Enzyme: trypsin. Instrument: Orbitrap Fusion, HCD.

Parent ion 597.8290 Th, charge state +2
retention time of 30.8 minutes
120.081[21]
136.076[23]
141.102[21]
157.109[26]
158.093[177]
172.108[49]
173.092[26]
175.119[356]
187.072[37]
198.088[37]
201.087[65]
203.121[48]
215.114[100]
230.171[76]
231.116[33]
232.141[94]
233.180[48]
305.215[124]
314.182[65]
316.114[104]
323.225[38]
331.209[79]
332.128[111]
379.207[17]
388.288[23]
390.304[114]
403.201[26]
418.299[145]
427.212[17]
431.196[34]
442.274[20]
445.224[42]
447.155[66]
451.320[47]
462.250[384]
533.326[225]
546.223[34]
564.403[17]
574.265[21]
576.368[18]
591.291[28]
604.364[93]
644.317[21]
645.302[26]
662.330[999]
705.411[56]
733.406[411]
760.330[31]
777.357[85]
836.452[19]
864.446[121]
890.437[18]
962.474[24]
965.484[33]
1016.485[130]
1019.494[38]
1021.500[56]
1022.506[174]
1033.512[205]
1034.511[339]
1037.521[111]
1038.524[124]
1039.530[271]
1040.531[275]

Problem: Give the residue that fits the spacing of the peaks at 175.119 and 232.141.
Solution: The spacing comes out at 57.022. That corresponds to glycine (G), residue mass 57.021.

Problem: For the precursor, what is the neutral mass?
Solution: The neutral mass is 1193.643 Da, from (m/z − 1.00728) × 2.

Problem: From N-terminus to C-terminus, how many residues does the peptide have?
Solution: 8 residues in total.

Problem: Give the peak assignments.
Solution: 175.12 y1 +R, 232.14 y2 +G, 331.21 y3 +V, 462.25 y4 +M, 591.29 y5 +E, 662.33 y6 +A, 777.36 y7 +D, 418.30 b1 +(+304.21)-I, 533.33 b2 +D, 604.36 b3 +A, 733.41 b4 +E, 864.45 b5 +M, 157.11 y1-H2O, 158.09 y1-NH3, 215.11 y2-NH3, 314.18 y3-NH3, 445.22 y4-NH3, 574.27 y5-NH3, 644.32 y6-H2O, 645.30 y6-NH3, 760.33 y7-NH3, 390.30 a1, 576.37 a3, 705.41 a4, 836.45 a5, 173.09 int AE-CO, 187.07 int DA, 201.09 int AE, 203.12 int MV-CO, 231.12 int MV, 316.11 int DAE, 332.13 int AEM, 431.20 int AEMV, 447.16 int DAEM, 305.22 whole tag

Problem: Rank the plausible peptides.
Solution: (+304.21)-IDAEMVGR [99%]

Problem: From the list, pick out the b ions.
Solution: b1, b2, b3, b4 and b5.